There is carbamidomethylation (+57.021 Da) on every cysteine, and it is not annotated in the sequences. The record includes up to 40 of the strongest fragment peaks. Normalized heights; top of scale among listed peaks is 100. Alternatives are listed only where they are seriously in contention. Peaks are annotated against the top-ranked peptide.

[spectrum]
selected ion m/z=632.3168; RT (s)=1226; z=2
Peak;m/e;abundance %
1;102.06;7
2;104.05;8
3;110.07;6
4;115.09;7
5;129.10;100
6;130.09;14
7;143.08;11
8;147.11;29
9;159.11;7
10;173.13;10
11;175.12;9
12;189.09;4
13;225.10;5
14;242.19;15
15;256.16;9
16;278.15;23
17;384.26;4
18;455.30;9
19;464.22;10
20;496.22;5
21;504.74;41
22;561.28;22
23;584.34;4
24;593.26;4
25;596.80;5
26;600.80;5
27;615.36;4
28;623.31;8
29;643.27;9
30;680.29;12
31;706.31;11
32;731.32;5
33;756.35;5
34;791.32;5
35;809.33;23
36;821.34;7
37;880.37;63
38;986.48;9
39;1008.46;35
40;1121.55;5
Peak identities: {"y1 +K": 147.11, "y2 +M": 278.15, "y4 +GE": 464.22, "y5 +E": 593.26, "y6 +S": 680.29, "y7 +E": 809.33, "y8 +A": 880.37, "y9 +K": 1008.46, "y9^2": 504.74, "y10 +I": 1121.55, "y10^2": 561.28, "y11^2 +A": 596.80, "b2 +AA": 143.08, "b3 +I": 256.16, "b4 +K": 384.26, "b5 +A": 455.30, "b6 +E": 584.34, "b10": 986.48, "y1-18": 129.10, "y1-17": 130.09, "y7-18": 791.32, "y9-17^2": 496.22, "a2": 115.09, "prec-18^2": 623.31, "int(IK)": 242.19, "E immonium": 102.06, "M immonium": 104.05}
Match: AAIKAESEGEMK [0.99]
Modified residues: none; Precursor mass error: +1.1 ppm; Share of listed intensity explained: 85%; Taxon: Marchantia polymorpha; Neutral mass: 1262.619 Da

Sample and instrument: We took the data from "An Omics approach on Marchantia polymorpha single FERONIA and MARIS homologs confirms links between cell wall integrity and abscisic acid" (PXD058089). Source species: Marchantia polymorpha. The sample: run type: fraction series; material: thallus with rhizoids; pooled conditions: Tak-1, Tak-2, Mpfer-1, Mpmri-1; extract: strong cation exchange fractionation; fraction: SCX fraction 7. The peptides come from proteins digested with trypsin. Tandem mass spectra were obtained on Q Exactive Plus by means of HCD fragmentation.